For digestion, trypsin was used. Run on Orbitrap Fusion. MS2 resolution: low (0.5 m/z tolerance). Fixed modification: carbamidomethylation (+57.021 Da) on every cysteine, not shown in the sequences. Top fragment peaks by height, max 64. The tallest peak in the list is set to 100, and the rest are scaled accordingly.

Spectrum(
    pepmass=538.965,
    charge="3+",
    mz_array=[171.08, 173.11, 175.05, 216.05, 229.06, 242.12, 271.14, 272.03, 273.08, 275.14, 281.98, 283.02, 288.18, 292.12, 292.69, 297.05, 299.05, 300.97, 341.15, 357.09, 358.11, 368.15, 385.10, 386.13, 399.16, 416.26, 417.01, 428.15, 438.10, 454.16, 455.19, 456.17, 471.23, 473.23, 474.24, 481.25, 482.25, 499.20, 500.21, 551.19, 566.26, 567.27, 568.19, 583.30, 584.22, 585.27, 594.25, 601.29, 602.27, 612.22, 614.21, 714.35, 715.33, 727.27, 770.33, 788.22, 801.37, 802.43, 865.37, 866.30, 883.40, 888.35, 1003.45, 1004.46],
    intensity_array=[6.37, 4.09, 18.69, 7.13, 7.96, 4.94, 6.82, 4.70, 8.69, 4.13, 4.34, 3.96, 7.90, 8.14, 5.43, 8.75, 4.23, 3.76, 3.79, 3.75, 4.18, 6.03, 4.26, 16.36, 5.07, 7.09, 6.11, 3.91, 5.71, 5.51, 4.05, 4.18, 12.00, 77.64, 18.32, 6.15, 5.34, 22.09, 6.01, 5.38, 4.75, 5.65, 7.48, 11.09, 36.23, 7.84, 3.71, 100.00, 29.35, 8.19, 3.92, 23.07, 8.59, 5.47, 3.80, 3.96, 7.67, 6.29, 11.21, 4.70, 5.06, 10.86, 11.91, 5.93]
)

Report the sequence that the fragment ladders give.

Precursor m/z 538.965, charge 3+, neutral mass 1613.873 Da.

y ladder as read from the C-terminus, with water plus a proton (19.018) as the base:
y1 175.05: +156.03 = R
y2 288.18: +113.13 = L/I
y3 416.26: +128.08 = K/Q
y4 473.23: +56.97 = G
y5 601.29: +128.06 = K/Q
y6 714.35: +113.06 = L/I
y7 801.37: +87.02 = S
y8 888.35: +86.98 = S
y9 1003.45: +115.10 = D
Last y ion to whole peptide (MH+): 611.43 = a gap (residues unknown)

b ions: N-terminus first, starting mass one proton (1.007):
b2 171.08: +170.07 = a gap that fits A + V, or G + L/I (order open)
b4 386.13: +215.05 = a gap that fits K/Q + S, or N + T (order open)
b5 499.20: +113.07 = L/I
b6 612.22: +113.02 = L/I
b7 727.27: +115.05 = D

Putting the steps together: [170.07][215.05]LLDSSL(K/Q)G(K/Q)LR. This is not a full sequence. L = Leu or Ile.

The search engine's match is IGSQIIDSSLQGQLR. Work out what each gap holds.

- IG: calculated 170.106, observed 170.07
- SQ: calculated 215.091, observed 215.05
Calculated mass 1613.874 Da; observed 1613.873 Da.

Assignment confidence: 0.99
Identified fragments: b2 (171.08); y1 (175.05); y2-NH3 (271.14); y2 (288.18); b4-H2O (368.15); b4 (386.13); y3 (416.26); y4-NH3 (456.17); a5 (471.23); y4 (473.23); y4 isotope (474.24); b5-H2O (481.25); b5 (499.20); b5 isotope (500.21); y5-H2O (583.30); y5-NH3 or a6 (584.22); b6-H2O (594.25); y5 (601.29); y5 isotope (602.27); b6 (612.22); y6 (714.35); y6 isotope (715.33); b7 (727.27); y7 (801.37); b9-H2O (883.40); y8 (888.35); y9 (1003.45); y9 isotope (1004.46)